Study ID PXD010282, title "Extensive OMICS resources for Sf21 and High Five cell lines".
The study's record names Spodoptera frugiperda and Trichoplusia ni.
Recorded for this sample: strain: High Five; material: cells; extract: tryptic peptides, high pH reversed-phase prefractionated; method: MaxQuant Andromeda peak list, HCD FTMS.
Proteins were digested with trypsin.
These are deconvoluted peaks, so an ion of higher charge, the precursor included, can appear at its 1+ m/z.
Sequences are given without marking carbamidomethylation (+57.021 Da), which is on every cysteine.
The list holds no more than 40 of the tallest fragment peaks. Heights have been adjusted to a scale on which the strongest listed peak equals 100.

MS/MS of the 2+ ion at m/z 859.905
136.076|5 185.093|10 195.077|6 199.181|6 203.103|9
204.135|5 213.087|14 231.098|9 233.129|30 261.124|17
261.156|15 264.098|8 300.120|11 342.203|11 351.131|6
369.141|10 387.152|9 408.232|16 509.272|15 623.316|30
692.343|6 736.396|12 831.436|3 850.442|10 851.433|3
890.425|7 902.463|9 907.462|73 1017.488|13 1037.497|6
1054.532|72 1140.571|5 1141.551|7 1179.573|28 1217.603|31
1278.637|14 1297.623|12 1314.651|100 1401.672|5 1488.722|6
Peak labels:
204.135	y2
261.156	y3
509.272	y5
623.316	y6
736.396	y7
850.442	y8
907.462	y9
1054.532	y10
1217.603	y11
1314.651	y12
1401.672	y13
1488.722	y14
231.098	b2
1037.497	y10-NH3
1297.623	y12-NH3
692.343	y13-H2O++
213.087	b2-H2O
300.120	b3-H2O
387.152	b4-H2O
203.103	a2
185.093	internal-SP
233.129	internal-PY-CO
261.124	internal-PY
136.076	imm(Y)
Peptide call: ETSSPYFGNINTFGGK (firm, 99%)
Modified residues: none
Molecular formula: C77H111N19O26
Matched intensity: 77%
Bond coverage: 12 of 15
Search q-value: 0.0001
Species: Trichoplusia ni
Residues whose order the peaks leave open: E1-T2, T12-F13, G15-K16